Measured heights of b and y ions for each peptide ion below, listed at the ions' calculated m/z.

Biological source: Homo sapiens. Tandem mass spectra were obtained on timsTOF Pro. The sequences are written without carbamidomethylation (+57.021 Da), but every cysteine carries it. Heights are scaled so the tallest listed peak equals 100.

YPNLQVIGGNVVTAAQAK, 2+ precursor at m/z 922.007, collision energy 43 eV
261.123	77	b2
346.208	72	y3
375.166	76	b3
417.246	35	y4
488.250	73	b4
488.283	42	y5
589.330	100	y6
616.309	95	b5
688.399	87	y7
715.377	40	b6
828.461	75	b7
885.483	35	b8
901.510	34	y9
958.532	73	y10
1015.553	32	y11
1056.547	70	b10
1128.637	24	y12
1227.706	37	y13
1254.684	30	b12
1355.732	34	b13
1355.764	44	y14
1468.848	12	y15

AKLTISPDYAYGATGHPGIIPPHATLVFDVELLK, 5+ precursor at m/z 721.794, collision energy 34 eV
260.197	37	y2
313.223	48	b3
414.271	76	b4
495.269	67	b9^2
502.324	81	y4
527.355	33	b5
530.787	65	b10^2
614.387	84	b6
692.895	72	y12^2
716.419	61	y6
741.422	76	y13^2
789.948	100	y14^2
826.467	71	b8
863.487	69	y7
872.439	23	b17^2
900.949	63	b18^2
931.543	74	y17^2
962.556	60	y8
980.069	15	y18^2
989.530	42	b9
1060.567	49	b10
1062.560	47	b21^2
1075.640	6	y9
1176.688	49	y10
1247.725	43	y11
1273.194	82	y24^2

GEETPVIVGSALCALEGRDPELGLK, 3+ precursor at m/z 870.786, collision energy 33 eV
316.114	67	b3
317.218	84	y3
417.162	43	b4
514.214	46	b5
559.345	52	y5
613.283	59	b6
656.398	14	y6
726.367	76	b7
825.435	38	b8
893.462	100	y17^2
942.996	46	y18^2
999.538	40	y19^2
1049.072	30	y20^2
1097.599	39	y21^2

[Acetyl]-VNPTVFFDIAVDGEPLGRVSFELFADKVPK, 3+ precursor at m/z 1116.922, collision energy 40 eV
256.129	72	b2
454.230	16	b4
471.329	100	y4
553.298	60	b5
657.393	50	y6
700.366	75	b6
962.462	57	b8
1102.092	62	y20^2
1152.089	18	b21^2
1398.734	65	y25^2
1547.318	53	y28^2

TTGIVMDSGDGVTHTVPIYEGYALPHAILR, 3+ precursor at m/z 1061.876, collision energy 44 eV
401.287	71	y3
410.264	69	y7^2
472.277	62	b5
527.314	100	y9^2
686.314	39	b14^2
706.436	43	y6
806.946	49	y14^2
1233.642	50	y23^2
1291.156	46	y24^2

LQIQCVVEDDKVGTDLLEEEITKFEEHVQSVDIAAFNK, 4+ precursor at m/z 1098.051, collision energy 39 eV
643.323	11	b5
729.373	49	y13^2
742.392	66	b6
778.409	100	y7
841.460	30	b7
964.510	58	y9
1092.568	69	y10
1103.063	9	y19^2
1191.637	29	y11
1200.557	90	b10

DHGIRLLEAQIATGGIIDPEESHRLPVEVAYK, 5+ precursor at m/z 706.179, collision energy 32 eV
253.093	50	b2
480.282	56	y4
503.277	78	b9^2
567.307	59	b10^2
579.300	34	b5
623.849	79	b11^2
649.864	50	y11^2
659.367	78	b12^2
692.384	26	b6
709.891	67	b13^2
714.386	60	y12^2
738.402	54	b14^2
766.913	66	b15^2
805.445	39	y7
823.455	62	b16^2
827.433	81	y14^2
884.947	100	y15^2
934.510	21	b8
941.489	24	y16^2
1026.542	52	y18^2
1055.052	25	y19^2
1105.576	44	y20^2
1133.606	36	b10
1298.722	32	y11

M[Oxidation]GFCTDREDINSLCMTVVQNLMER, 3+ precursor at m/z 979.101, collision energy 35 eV
304.162	36	y2
395.697	63	y6^2
435.202	8	y3
494.766	40	y8^2
512.163	51	b4
548.286	31	y4
564.708	44	b9^2
621.250	100	b10^2
662.329	36	y5
678.271	35	b11^2
690.825	65	y11^2
721.787	86	b12^2
728.238	41	b6
790.388	67	y6
847.905	30	y14^2
858.345	55	b14^2
889.456	58	y7
923.865	28	b15^2
974.389	44	b16^2
988.524	18	y8
1023.923	36	b17^2
1073.457	33	b18^2
1089.572	18	y9
1128.408	32	b9
1137.487	32	b19^2
1194.508	25	b20^2
1220.613	25	y10
1251.050	31	b21^2
1442.568	18	b12
1580.759	34	y13

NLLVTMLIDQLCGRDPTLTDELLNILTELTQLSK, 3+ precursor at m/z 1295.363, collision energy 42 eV
347.229	100	y3
440.287	50	b4
475.287	28	y4
541.334	51	b5
576.335	44	y5
672.375	64	b6
689.419	39	y6
785.459	47	b7
818.462	69	y7
916.007	51	y16^2
919.509	51	y8
920.476	27	b16^2
972.549	46	y17^2
1027.542	53	b18^2
1032.594	33	y9
1200.101	58	b21^2
1256.643	31	b22^2
1259.721	26	y11
1313.185	44	b23^2
1315.689	27	y23^2
1372.805	43	y12

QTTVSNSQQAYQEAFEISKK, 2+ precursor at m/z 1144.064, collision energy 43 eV
475.324	22	y4
604.366	58	y5
718.337	88	b7
822.472	81	y7
846.395	100	b8
951.515	85	y8
1045.491	76	b10
1242.636	21	y10
1313.674	86	y11
1336.613	45	b12

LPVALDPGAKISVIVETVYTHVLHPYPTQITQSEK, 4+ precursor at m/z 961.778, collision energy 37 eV
310.213	60	b3
363.187	54	y3
609.361	38	b6
631.379	66	b13^2
646.330	89	y11^2
705.378	42	y6
737.456	100	b15^2
962.567	24	b10
1031.537	47	y9
1121.579	45	y19^2
1235.634	78	y21^2
1291.653	53	y11
1292.176	37	y22^2

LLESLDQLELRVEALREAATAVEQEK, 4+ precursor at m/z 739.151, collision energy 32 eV
227.175	100	b2
356.218	43	b3
404.214	46	y3
443.250	49	b4
556.334	36	b5
632.325	26	y5
703.362	31	y6
822.434	51	y15^2
900.484	57	y16^2
912.504	23	b8